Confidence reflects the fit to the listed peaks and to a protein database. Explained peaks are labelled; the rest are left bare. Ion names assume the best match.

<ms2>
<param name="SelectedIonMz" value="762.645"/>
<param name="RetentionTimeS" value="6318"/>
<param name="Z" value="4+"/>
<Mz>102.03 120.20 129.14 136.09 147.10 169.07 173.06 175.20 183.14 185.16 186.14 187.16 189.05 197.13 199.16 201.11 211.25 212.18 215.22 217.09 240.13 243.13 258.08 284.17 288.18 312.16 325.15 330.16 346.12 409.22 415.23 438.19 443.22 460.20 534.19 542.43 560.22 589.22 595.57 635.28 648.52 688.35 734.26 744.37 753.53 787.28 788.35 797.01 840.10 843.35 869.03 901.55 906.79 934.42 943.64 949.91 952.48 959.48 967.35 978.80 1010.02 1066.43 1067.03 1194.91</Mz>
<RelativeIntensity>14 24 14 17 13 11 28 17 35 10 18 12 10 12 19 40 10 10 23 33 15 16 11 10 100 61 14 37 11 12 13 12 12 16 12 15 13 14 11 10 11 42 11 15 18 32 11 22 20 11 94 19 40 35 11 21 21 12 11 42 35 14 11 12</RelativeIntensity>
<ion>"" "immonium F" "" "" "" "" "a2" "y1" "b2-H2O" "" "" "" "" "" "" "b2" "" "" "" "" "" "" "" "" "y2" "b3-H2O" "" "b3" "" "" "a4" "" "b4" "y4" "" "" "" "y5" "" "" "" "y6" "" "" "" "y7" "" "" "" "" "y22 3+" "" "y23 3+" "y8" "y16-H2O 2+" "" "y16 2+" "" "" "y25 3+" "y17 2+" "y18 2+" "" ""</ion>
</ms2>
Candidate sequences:
  ISELSEEQIDTLRDEVAK[+57.0215]FVVEGDLR (90%)
Matched intensity: 56%
Precursor neutral mass: 3046.551 Da

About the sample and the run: Taxon: Salmonella phage SPN3US. Recorded for this sample: material: cells; medium: M9CA medium with glucose. Proteins were subjected to digestion with trypsin. Data acquired on Orbitrap Fusion Lumos. Fragment tolerance: 0.5 m/z.